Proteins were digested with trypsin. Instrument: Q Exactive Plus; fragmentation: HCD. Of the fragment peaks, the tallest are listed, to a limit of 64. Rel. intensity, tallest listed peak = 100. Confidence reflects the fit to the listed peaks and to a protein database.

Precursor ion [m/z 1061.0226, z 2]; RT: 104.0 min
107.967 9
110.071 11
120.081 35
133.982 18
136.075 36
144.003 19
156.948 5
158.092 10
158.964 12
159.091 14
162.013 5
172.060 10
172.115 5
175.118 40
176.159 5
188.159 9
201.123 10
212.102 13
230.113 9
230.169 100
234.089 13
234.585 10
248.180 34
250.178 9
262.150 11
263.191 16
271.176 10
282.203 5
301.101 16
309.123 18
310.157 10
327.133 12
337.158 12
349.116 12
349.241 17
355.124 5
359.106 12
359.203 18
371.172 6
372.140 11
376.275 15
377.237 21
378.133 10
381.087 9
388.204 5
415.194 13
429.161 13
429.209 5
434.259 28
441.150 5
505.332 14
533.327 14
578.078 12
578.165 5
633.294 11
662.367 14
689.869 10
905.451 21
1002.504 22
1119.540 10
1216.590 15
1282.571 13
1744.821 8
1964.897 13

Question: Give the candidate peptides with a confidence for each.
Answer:
1) (tmt)-FGVEQDVDM(diox)VFASFIR	fairly high

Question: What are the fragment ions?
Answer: immonium F (120.08); y1-NH3 (158.09); y1 (175.12); intact tag (230.17); y2-NH3 (271.18); a1 (349.24); b1 (377.24); int. VDM(diox) (378.13); b2 (434.26); a3 (505.33); b3 (533.33); b4 (662.37); b6 (905.45); y8 (1002.50); b8 (1119.54); y10 (1216.59); b9 (1282.57); y15 (1744.82)

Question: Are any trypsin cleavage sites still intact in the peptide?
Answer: None.

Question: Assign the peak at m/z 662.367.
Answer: The ion b4 gives the peak at m/z 662.367; it corresponds to the first 4 residues (FGVE), charge 1+.